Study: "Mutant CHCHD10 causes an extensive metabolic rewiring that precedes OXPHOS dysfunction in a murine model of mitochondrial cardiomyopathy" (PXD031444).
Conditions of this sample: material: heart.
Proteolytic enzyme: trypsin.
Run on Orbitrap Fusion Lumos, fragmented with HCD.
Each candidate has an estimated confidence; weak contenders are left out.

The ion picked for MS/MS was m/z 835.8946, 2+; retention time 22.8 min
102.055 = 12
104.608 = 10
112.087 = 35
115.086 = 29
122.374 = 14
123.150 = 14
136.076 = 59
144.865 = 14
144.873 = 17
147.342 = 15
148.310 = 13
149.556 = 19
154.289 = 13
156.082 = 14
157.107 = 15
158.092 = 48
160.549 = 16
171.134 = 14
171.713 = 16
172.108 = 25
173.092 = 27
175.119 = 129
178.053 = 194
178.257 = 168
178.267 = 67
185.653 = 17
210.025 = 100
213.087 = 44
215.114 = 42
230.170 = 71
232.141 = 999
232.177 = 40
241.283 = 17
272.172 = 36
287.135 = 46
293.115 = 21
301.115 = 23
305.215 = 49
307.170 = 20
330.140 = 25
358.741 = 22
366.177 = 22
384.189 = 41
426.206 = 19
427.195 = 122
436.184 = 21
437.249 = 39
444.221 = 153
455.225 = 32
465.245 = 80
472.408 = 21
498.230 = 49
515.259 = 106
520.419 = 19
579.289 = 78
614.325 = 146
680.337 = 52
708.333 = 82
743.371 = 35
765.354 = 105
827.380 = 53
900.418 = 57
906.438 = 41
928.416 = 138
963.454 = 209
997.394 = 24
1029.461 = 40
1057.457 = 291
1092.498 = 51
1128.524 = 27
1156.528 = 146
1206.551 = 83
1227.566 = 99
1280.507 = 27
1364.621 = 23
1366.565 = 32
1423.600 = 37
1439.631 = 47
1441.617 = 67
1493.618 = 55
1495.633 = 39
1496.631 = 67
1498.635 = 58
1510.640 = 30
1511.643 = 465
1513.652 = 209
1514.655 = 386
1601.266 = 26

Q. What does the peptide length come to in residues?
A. Number of residues: 12.

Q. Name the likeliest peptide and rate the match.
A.
1) [+304.2071]-C[+57.0215]NEGYEVAPDGR (prob. 0.99)

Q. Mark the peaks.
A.
102.055 → imm(E)
112.087 → imm(R-NH3)
136.076 → imm(Y)
157.107 → y1-H2O
158.092 → y1-NH3
175.119 → y1
213.087 → int. PD
215.114 → y2-NH3
232.141 → y2
293.115 → int. YE
301.115 → int. NEG
305.215 → whole tag
330.140 → y3-NH3
426.206 → y4-H2O
427.195 → y4-NH3
437.249 → a1
444.221 → y4
465.245 → b1
498.230 → y5-NH3
515.259 → y5
579.289 → b2
614.325 → y6
680.337 → a3
708.333 → b3
743.371 → y7
765.354 → b4
827.380 → precursor-NH3 2+
900.418 → a5
906.438 → y8
928.416 → b5
963.454 → y9
1029.461 → a6
1057.457 → b6
1092.498 → y10
1156.528 → b7
1206.551 → y11
1227.566 → b8

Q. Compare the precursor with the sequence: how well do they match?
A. Computed m/z 835.8918, giving +3.3 ppm error.

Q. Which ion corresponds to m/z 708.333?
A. m/z 708.333 is identified as b3, representing the first 3 residues (CNE), charge 1+.

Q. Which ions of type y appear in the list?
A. y1, y2, y4, y5, y6, y7, y8, y9, y10 and y11.

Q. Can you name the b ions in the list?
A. b1, b2, b3, b4, b5, b6, b7 and b8.